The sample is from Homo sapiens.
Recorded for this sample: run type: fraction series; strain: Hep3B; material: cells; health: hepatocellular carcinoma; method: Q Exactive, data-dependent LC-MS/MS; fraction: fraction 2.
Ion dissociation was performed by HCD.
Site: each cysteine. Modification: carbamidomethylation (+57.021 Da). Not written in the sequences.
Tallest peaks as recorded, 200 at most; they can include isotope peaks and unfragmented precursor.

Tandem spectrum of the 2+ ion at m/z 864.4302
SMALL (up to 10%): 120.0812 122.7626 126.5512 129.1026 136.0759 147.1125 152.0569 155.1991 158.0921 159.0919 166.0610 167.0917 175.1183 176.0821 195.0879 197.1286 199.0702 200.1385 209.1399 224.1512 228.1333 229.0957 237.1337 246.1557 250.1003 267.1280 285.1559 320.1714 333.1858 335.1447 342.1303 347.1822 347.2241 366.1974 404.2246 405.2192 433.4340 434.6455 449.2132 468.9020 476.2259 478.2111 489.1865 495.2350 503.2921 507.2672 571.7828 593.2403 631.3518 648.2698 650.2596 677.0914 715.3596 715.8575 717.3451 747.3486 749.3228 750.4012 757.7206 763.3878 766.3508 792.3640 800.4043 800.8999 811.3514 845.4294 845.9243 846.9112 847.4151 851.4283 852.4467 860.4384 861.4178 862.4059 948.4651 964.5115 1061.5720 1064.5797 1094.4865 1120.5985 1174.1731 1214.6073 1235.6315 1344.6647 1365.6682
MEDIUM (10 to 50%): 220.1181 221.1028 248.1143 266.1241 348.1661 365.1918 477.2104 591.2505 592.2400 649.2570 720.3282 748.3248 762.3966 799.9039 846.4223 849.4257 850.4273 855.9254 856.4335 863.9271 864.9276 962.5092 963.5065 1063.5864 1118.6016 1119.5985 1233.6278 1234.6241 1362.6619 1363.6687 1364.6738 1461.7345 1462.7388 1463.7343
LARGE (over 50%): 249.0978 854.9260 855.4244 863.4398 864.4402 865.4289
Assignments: 175.1183: y(1); 246.1557: y(2); 333.1858: y(3); 404.2246: y(4); 503.2921: y(5); 631.3518: y(6); 762.3966: y(7); 849.4257: y(8); 962.5092: y(9); 1061.5720: y(10); 1118.6016: y(11); 1233.6278: y(12); 1362.6619: y(13); 1461.7345: y(14); 799.9039: y(15)^2; 266.1241: b(2); 365.1918: b(3); 158.0921: y(1)-NH3; 1344.6647: y(13)-H2O; 248.1143: b(2)-H2O; 249.0978: b(2)-NH3; 347.1822: b(3)-H2O; 348.1661: b(3)-NH3; 476.2259: b(4)-H2O; 477.2104: b(4)-NH3; 591.2505: b(5)-H2O; 592.2400: b(5)-NH3; 648.2698: b(6)-H2O; 649.2570: b(6)-NH3; 747.3486: b(7)-H2O; 748.3248: b(7)-NH3; 860.4384: b(8)-H2O; 861.4178: b(8)-NH3; 854.9260: precursor-H2O^2; 855.4244: precursor-NH3^2; 863.9271: precursor^2; 200.1385: QV-CO internal; 209.1399: HV-CO internal; 228.1333: QV internal; 237.1337: HV internal; 250.1003: b(2)-NH3+i; 267.1280: b(2)+i; 366.1974: b(3)+i; 478.2111: b(4)-NH3+i; 593.2403: b(5)-NH3+i; 650.2596: b(6)-NH3+i; 749.3228: b(7)-NH3+i; 800.4043: y(15)^2+i; 800.8999: y(15)^2+2i; 850.4273: y(8)+i; 851.4283: y(8)+2i; 855.9254: precursor-NH3^2+i; 856.4335: precursor-NH3^2+2i; 963.5065: y(9)+i; 964.5115: y(9)+2i; 1119.5985: y(11)+i; 1120.5985: y(11)+2i; 1234.6241: y(12)+i; 1235.6315: y(12)+2i; 1363.6687: y(13)+i; 1364.6738: y(13)+2i; 1365.6682: y(13)+3i; 1462.7388: y(14)+i; 1463.7343: y(14)+2i
Leading candidate: QHVEDGVLSMQVASAR as its M+1 isotope [90%]
PTMs: none | Elemental formula: C71H119N23O25S | Matched intensity: 68% | Cleavages seen: 15 of 15 | Protein's organism: Homo sapiens